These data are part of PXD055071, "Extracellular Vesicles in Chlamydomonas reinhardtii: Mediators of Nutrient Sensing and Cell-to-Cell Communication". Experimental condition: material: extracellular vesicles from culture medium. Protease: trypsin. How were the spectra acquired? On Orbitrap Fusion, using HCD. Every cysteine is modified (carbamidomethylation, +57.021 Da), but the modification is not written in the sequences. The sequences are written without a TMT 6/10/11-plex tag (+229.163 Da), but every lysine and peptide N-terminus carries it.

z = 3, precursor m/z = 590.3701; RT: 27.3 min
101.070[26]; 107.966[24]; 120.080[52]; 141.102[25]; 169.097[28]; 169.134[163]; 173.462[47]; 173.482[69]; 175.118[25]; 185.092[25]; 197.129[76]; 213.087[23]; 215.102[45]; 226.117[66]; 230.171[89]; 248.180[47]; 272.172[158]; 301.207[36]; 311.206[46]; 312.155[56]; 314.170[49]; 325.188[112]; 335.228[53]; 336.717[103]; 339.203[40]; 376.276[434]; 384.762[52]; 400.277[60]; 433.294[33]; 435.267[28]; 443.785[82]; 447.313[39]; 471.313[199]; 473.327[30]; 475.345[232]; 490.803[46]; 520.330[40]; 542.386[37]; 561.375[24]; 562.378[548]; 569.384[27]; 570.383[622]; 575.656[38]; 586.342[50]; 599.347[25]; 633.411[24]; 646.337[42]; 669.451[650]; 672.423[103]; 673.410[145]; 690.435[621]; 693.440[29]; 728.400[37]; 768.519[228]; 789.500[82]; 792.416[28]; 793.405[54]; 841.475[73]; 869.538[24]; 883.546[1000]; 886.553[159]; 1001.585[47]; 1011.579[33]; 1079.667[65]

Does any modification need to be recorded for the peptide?
Nope.

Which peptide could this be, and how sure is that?
AVAVVVDPVQSVK
Confidence: firm, 99%

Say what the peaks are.
imm(Q) 101.070, internal-PV-CO 169.134, internal-DP-CO 185.092, internal-PV 197.129, internal-DP 213.087, internal-VD 215.102, whole tag 230.171, b1 301.207, internal-VDP 312.155, internal-VVD 314.170, internal-PVQ 325.188, y4-H2O²⁺ 336.717, y1 376.276, b2 400.277, y6-NH3²⁺ 435.267, y6²⁺ 443.785, b3 471.313, y2 475.345, a4 542.386, y3 562.378, b4 570.383, b5 669.451, y4-H2O 672.423, y4-NH3 673.410, y4 690.435, b6 768.519, y5 789.500, y6-NH3 869.538, b7 883.546, y6 886.553, y7 1001.585, b9 1079.667

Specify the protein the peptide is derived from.
MPN domain-containing protein (CHLRE_01g011500v5, A0A2K3E5K0), residues 141 to 153.

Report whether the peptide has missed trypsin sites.
Missed cleavages: none.

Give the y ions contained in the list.
y1, y2, y3, y4, y5, y6 and y7.